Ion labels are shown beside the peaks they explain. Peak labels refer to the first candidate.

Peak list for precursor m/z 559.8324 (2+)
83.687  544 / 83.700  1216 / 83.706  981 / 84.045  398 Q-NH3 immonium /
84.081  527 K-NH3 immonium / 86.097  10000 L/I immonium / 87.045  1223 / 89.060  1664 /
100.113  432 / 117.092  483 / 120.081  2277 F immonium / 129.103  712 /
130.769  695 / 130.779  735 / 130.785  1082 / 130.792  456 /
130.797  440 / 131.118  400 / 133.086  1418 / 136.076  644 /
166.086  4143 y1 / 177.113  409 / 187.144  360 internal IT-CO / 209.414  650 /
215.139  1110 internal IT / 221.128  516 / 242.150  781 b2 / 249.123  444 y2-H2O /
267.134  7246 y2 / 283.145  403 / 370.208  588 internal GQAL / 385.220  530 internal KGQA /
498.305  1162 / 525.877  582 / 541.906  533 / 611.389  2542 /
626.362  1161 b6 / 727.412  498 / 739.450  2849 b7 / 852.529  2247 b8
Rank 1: IQKGQALITF (firm, 98%)
PTMs: none; Elemental formula: C52H87N13O14; Monoisotopic mass: 1117.6495 Da; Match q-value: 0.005; Organism: Homo sapiens; Observed mass: 1117.650 Da; Residues the ladder does not order: I1-Q2, K3-A6

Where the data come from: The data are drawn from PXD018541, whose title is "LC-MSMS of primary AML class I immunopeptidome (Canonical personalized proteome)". Organism(s): Homo sapiens. The study sought tumor-specific antigens for an anti-leukemia vaccine by deep profiling of MHC class I-presented peptides from primary acute myeloid leukemia samples of 19 patients. Immunopeptidomes were searched against personalized canonical proteomes derived from each patient's RNA sequencing. One patient sample was expanded as a xenograft tumor in immunodeficient mice. Conditions of this sample: material: leukemic blasts; clinical group: acute myeloid leukemia; extract: MHC class I peptides. The samples were not digested with a protease. Tandem mass spectra were obtained on Q Exactive HF.